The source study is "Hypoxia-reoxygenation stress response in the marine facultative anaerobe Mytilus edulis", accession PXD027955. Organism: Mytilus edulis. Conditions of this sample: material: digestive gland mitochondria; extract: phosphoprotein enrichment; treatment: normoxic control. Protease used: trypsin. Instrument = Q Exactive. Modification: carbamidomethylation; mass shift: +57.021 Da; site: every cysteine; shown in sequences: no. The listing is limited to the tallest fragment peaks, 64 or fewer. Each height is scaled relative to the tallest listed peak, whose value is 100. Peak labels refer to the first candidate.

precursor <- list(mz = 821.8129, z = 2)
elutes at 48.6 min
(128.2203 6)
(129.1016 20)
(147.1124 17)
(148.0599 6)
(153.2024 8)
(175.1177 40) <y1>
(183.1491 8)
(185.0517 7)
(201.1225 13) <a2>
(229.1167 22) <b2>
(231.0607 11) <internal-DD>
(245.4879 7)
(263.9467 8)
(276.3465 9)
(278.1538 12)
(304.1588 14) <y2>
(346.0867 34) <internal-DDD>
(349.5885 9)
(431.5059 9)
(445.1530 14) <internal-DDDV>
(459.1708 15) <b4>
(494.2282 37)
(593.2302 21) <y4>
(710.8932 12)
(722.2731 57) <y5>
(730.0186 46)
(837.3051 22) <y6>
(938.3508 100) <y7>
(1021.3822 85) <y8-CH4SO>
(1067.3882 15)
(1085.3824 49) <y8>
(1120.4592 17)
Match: IDDDVM[+15.9949]TDECEER
Confidence in the match: 0.99
Molecular formula: C62H99N17O31S2
Mass error: -1.3 ppm
Cleavages seen: 9 of 12
From protein: GLG1 (MEDL_68491, A0A8S3VGQ8)
Location: 655-667
Residues the ladder does not order: I1-D2, C10-E11